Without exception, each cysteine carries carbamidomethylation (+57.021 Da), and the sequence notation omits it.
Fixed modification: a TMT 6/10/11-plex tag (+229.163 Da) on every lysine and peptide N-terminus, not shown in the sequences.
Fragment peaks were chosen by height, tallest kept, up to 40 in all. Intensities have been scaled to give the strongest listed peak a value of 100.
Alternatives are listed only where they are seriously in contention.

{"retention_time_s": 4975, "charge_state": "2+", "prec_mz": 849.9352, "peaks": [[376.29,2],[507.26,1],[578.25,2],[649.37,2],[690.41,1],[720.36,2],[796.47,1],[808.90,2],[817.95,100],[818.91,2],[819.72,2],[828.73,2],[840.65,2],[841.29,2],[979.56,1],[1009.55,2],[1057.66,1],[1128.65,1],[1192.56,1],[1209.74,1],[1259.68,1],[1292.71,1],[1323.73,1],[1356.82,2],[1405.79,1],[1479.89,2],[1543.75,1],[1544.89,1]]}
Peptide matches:
1. EMQMLM(+15.99)EANK (55%)
2. EMQM(+15.99)LMEANK (20%)
3. EM(+15.99)QMLMEANK (15%)
The site of the modification is ambiguous.
Peaks accounted for for the first candidate: none made

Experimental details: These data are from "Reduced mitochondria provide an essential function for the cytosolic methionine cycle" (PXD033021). Sample: Paratrimastix pyriformis. Sample details: material: cells; tmt channels: differential centrifugation subcellular fractions (LOPIT). Proteolytic enzyme: trypsin. Fragmentation was carried out by CID, with Orbitrap Fusion as the instrument. Low-resolution MS/MS; allow 0.5 m/z on fragment masses.